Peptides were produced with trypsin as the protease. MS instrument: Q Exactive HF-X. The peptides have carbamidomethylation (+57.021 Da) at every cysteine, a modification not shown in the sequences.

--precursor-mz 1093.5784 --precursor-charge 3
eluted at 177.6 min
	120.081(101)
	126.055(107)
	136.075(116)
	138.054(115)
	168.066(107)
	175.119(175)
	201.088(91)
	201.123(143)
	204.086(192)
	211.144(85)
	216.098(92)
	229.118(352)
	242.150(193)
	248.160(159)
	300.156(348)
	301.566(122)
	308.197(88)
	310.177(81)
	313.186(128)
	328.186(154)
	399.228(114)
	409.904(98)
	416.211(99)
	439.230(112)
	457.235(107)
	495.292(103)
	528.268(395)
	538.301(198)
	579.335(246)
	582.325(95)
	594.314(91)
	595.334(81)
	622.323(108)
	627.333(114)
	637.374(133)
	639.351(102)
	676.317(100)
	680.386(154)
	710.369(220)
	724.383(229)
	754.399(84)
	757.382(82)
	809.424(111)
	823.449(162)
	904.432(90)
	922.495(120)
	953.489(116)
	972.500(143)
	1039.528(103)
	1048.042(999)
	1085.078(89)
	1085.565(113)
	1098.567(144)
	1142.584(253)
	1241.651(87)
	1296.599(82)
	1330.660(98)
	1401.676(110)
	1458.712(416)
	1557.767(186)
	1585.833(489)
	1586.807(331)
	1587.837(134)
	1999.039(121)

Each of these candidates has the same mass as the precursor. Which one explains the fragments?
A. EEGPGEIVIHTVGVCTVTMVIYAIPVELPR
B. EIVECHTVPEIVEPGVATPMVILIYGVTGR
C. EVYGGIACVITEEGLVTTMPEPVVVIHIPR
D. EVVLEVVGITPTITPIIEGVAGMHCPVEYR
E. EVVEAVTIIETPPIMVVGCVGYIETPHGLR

Choose E, EVVEAVTIIETPPIMVVGCVGYIETPHGLR.

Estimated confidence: 0.99
Peak annotations:
1048.042  y19++
1458.712  y13
528.268  b5
229.118  b2
300.156  int(VEA)
1142.584  y10
579.335  y5
710.369  b7-H2O
538.301  int(PPIMV)
1557.767  y14
175.119  y1
823.449  b8-H2O
328.186  b3
680.386  y6
1098.567  y20++
201.123  a2
637.374  int(PPIMVV)
922.495  y8
136.075  imm(Y)
627.333  b6
1085.565  y9
809.424  y7
1401.676  y12
457.235  b4
1039.528  y19-NH3++
201.088  int(EA)
308.197  int(PPI)
1241.651  y11
211.144  int(PI)
310.177  b3-H2O